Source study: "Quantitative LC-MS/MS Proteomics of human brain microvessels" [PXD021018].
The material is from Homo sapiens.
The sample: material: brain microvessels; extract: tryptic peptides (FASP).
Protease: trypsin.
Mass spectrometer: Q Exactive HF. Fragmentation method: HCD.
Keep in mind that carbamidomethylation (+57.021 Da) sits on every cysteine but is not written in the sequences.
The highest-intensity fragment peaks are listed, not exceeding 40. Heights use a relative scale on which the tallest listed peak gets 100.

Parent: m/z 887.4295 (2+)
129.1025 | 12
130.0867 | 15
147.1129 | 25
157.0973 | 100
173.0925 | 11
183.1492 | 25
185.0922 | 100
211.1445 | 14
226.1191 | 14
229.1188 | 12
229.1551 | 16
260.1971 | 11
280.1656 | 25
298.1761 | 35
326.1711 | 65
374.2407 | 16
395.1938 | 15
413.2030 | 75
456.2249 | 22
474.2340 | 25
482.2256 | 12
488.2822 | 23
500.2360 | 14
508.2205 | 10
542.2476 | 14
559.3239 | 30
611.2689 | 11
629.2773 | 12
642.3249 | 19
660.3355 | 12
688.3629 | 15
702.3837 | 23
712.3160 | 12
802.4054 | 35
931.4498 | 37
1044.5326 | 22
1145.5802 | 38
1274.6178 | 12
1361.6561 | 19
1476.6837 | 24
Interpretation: SPLDSETLENEANNIK
Confidence in the match: confident
Could also be: none in contention
Modified residues: none
Elemental formula: C73H120N20O31
Error: +0.9 ppm
Bond coverage: 14 of 15
Taxon: Homo sapiens
Measured neutral mass: 1772.844 Da
Order not shown by the fragments: S1-P2
What each peak is:
129.1025 y1-H2O
130.0867 y1-NH3
147.1129 y1
157.0973 a2
183.1492 PL-CO internal
185.0922 b2
211.1445 PL internal
229.1188 LD internal
260.1971 y2
280.1656 b3-H2O
298.1761 b3
326.1711 PLD internal
374.2407 y3
395.1938 b4-H2O
413.2030 b4
482.2256 b5-H2O
488.2822 y4
500.2360 b5
542.2476 PLDSE internal
559.3239 y5
611.2689 b6-H2O
629.2773 b6
688.3629 y6
712.3160 b7-H2O
802.4054 y7
931.4498 y8
1044.5326 y9
1145.5802 y10
1274.6178 y11
1361.6561 y12
1476.6837 y13